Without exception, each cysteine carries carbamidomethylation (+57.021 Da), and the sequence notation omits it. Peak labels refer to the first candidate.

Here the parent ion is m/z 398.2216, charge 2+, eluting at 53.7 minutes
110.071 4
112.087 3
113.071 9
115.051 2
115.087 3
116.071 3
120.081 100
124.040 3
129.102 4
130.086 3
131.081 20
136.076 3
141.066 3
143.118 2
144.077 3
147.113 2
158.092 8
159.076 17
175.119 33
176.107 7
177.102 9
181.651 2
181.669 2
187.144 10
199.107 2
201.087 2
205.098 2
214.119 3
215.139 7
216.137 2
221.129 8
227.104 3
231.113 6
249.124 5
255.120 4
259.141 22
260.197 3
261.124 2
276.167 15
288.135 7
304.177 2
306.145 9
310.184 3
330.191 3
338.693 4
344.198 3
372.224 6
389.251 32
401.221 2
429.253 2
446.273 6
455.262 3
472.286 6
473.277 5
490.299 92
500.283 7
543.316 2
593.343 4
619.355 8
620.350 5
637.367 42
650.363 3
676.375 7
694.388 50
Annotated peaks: y1 +R = 175.119, y2 +T = 276.167, y3 +L = 389.251, y4 +T = 490.299, y5 +F = 637.367, y6 +G = 694.388, b2 +TG = 159.076, b3 +F = 306.145, y1-17 = 158.092, y2-17 = 259.141, y3-17 = 372.224, y4-18 = 472.286, y4-17 = 473.277, y5-18 = 619.355, y5-18(2+) = 310.184, y6-18 = 676.375, y6-18(2+) = 338.693, b2-18 = 141.066, b3-18 = 288.135, a2 = 131.081, GF-28 internal = 177.102, TL-28 internal = 187.144, GF internal = 205.098, TL internal = 215.139, FT-28 internal = 221.129, FT-18 internal = 231.113, FT internal = 249.124, immonium R-17 = 112.087, immonium F = 120.081
Best candidate: TGFTLTR
Chance of being right: 0.99
Modified residues: none
Molecular formula: C35H58N10O11
Monoisotopic mass: 794.4287 Da
Precursor error: -0.0 ppm
Backbone bonds with an ion: 6 of 6
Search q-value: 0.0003
Neutral mass: 794.429 Da

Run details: The sample was obtained from Mycobacterium tuberculosis H37Rv. The peptides come from proteins digested with trypsin. Instrument: Orbitrap Eclipse.